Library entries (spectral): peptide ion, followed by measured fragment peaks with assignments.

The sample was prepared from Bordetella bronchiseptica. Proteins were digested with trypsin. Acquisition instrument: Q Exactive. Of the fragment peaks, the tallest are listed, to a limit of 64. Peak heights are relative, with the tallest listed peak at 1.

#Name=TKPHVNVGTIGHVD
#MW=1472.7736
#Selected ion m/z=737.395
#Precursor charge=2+
# Ion m/z|int|ion
101.072|0.180|
102.056|0.039|
110.064|0.063|
110.072|1.000|Imm-H
112.087|0.061|
122.095|0.046|
129.102|0.541|
136.076|0.055|
147.113|0.074|
158.093|0.041|
159.077|0.083|
159.092|0.041|
166.062|0.139|
167.093|0.086|
175.119|0.365|
186.124|0.040|
187.072|0.082|
195.089|0.167|
200.104|0.040|
201.088|0.048|
207.124|0.062|
209.142|0.050|
212.140|0.042|b2-H2O
230.150|0.116|b2
233.114|0.072|y2
235.119|0.551|
237.135|0.093|
254.150|0.041|
294.156|0.088|internal-GHV
304.162|0.051|
315.131|0.117|
334.187|0.082|internal-PHV
370.173|0.117|y3
386.167|0.076|
427.194|0.177|y4
442.249|0.040|
448.230|0.081|internal-PHVN
460.268|0.067|
492.773|0.061|
506.770|0.051|
519.305|0.045|
540.282|0.058|y5
547.296|0.057|internal-PHVNV
574.299|0.063|y11++
607.327|0.093|
622.823|0.104|y12++
680.341|0.040|y7-H2O
688.354|0.046|
698.346|0.095|y7
754.389|0.071|
778.424|0.041|
797.415|0.059|y8
866.435|0.039|
875.468|0.134|
911.465|0.089|y9
912.453|0.059|
922.452|0.043|
1010.521|0.172|y10
1012.533|0.060|
1103.466|0.055|
1104.626|0.144|b11
1147.585|0.068|y11
1244.630|0.092|y12
1299.611|0.048|
$$$$
Probability: 99%

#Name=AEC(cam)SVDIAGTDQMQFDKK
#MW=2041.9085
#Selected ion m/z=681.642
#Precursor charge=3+
# Ion m/z|int|ion
101.071|0.101|Imm-Q
102.055|0.522|Imm-E
104.433|0.071|
110.071|0.229|
116.016|0.061|
120.081|0.120|Imm-F
129.066|0.119|internal-AG
129.102|0.360|y1-H2O
130.086|0.099|y1-NH3
133.043|0.763|Imm-C(cam)
136.075|0.105|
139.050|0.055|
147.112|0.181|y1
155.081|0.289|
157.061|0.153|
159.112|0.220|
166.097|0.053|
173.092|1.000|a2
175.119|0.127|
187.108|0.152|y3-NH3++
201.087|0.473|b2
201.123|0.382|internal-DI-CO
215.103|0.064|internal-VD
220.075|0.146|internal-C(cam)S-CO
226.118|0.058|
229.117|0.189|internal-DI
230.059|0.100|internal-C(cam)S-H2O
239.113|0.104|
244.093|0.071|internal-DQ
244.128|0.059|internal-DK
248.069|0.195|internal-C(cam)S
260.106|0.062|internal-QM
270.108|0.075|
272.069|0.054|internal-EC(cam)-H2O
275.207|0.257|y2
290.080|0.061|internal-EC(cam)
300.156|0.051|internal-DIA
302.134|0.348|internal-SVD
329.126|0.240|internal-C(cam)SV-H2O
339.129|0.070|
347.137|0.088|internal-C(cam)SV
359.102|0.062|
361.119|0.140|b3
390.235|0.103|y3
444.157|0.062|
462.164|0.303|internal-C(cam)SVD
537.304|0.178|y4
599.282|0.061|y10++
620.310|0.054|
634.796|0.104|y11++
665.360|0.089|y5
748.857|0.058|y13++
796.404|0.165|y6
907.430|0.084|y7-NH3
924.455|0.094|y7
1039.489|0.113|y8
1126.530|0.117|
1140.521|0.066|y9
1197.556|0.332|y10
1251.583|0.065|y11-NH3
1268.593|0.278|y11
1270.583|0.085|
1496.696|0.057|y13
1497.693|0.065|y13 13C
$$$$
Probability: 99%

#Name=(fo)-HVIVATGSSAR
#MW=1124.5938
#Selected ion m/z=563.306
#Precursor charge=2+
# Ion m/z|int|ion
101.072|0.098|
102.056|0.097|
110.072|0.558|Imm-H
112.087|0.122|Imm-R-NH3
115.087|0.115|
116.071|0.096|
120.081|1.000|
129.066|0.096|
129.103|0.388|
130.087|0.146|
131.082|0.057|internal-TG-CO
136.076|0.180|
138.055|0.062|
138.066|0.065|a1
143.118|0.147|internal-VA-CO
147.113|0.320|
155.082|0.072|
157.098|0.061|
157.133|0.116|
158.093|0.137|y1-NH3
159.077|0.073|internal-TG
166.061|0.957|b1
169.134|0.104|
171.113|0.157|internal-VA
171.149|0.053|
175.119|0.676|y1
183.056|0.131|
185.092|0.056|
185.129|0.163|
199.181|0.070|
200.103|0.055|
209.140|0.067|
212.103|0.052|
215.139|0.054|
219.149|0.108|
231.114|0.049|
237.135|0.259|a2
240.077|0.052|
240.099|0.063|
246.181|0.247|
247.118|0.086|b2-H2O
258.109|0.081|
265.130|0.678|b2
271.176|0.054|
273.160|0.095|
294.181|0.064|
318.182|0.547|
350.220|0.060|a3
351.203|0.068|
360.202|0.065|b3-H2O
378.214|0.126|b3
389.254|0.055|
393.252|0.142|
399.236|0.084|
417.248|0.050|
527.278|0.058|
546.265|0.099|
578.290|0.097|y6
649.328|0.282|y7
672.352|0.055|
748.395|0.402|y8
776.374|0.059|
861.482|0.346|y9
960.543|0.047|y10
$$$$
Probability: 85%

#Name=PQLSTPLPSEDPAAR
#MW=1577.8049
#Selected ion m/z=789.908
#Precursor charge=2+
# Ion m/z|int|ion
101.071|0.070|Imm-Q
110.071|0.053|
115.087|0.229|
120.081|0.060|
129.102|0.189|
130.065|0.052|
130.086|0.057|
132.081|0.035|
133.043|0.032|
136.075|0.045|
147.112|0.171|
159.091|0.179|
175.119|0.212|y1
183.149|0.031|
185.128|0.068|
185.165|0.083|
187.107|0.137|
198.123|0.167|a2
213.159|0.036|
214.155|0.038|internal-QL-CO
215.102|0.248|
226.118|1.000|b2
226.151|0.120|
242.150|0.034|internal-QL
244.165|0.964|
274.187|0.059|
286.140|0.032|internal-STP
304.159|0.031|
310.175|0.032|
312.191|0.078|internal-TPL
317.148|0.030|
328.186|0.628|
334.138|0.041|
339.202|0.315|b3
371.229|0.044|
379.161|0.062|
391.233|0.325|
397.219|0.031|y4-NH3
399.223|0.859|internal-LSTP
405.213|0.029|
408.223|0.067|b4-H2O
414.245|0.938|y4
426.237|0.061|b4
429.160|0.038|internal-PSED
430.230|0.045|internal-QLST
432.219|0.042|
433.209|0.083|
447.223|0.046|
462.270|0.134|
491.261|0.048|
501.271|0.036|
509.271|0.063|b5-H2O
518.295|0.052|
529.271|0.046|y5
546.293|0.084|
689.314|0.056|
818.360|0.103|
842.401|0.246|y8
949.393|0.058|
1000.540|0.095|
1052.535|0.554|y10
1153.586|0.091|y11
1240.618|0.154|y12
1353.701|0.143|y13
$$$$
Probability: 99%